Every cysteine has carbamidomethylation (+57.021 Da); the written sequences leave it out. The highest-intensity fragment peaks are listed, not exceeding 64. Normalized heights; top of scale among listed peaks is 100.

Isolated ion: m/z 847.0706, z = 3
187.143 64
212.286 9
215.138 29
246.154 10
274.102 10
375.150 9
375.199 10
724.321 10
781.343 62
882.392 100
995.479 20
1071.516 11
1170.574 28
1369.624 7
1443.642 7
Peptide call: TLEATFDHGVVTGDTITGGYEEAR [good]
Molecular formula: C109H167N29O41; Calculated monoisotopic mass: 2538.1874 Da; Explained intensity: 96%; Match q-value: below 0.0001; From protein: Transaldolase (tal, A0ACD4BAX5); Position in protein: 300-323; Observed mass: 2538.190 Da
Explained peaks: 187.143 (a2), 215.138 (b2), 246.154 (y2), 274.102 (internal-TGD), 375.150 (internal-TGDT), 375.199 (y3), 724.321 (y6), 781.343 (y7), 882.392 (y8), 995.479 (y9), 1071.516 (b10), 1170.574 (b11), 1369.624 (y13)

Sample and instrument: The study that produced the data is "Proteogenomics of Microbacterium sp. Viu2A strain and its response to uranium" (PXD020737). Sample from Microbacterium sp. Proteins separated briefly by SDS-PAGE, excised as polyacrylamide bands, trypsin-digested; peptides analysed by nanoLC-MS/MS on a Q Exactive HF with a 180-min gradient. Recorded for this sample: strain: Viu2A. The proteins had been digested by trypsin. The mass spectrometer was Q Exactive HF.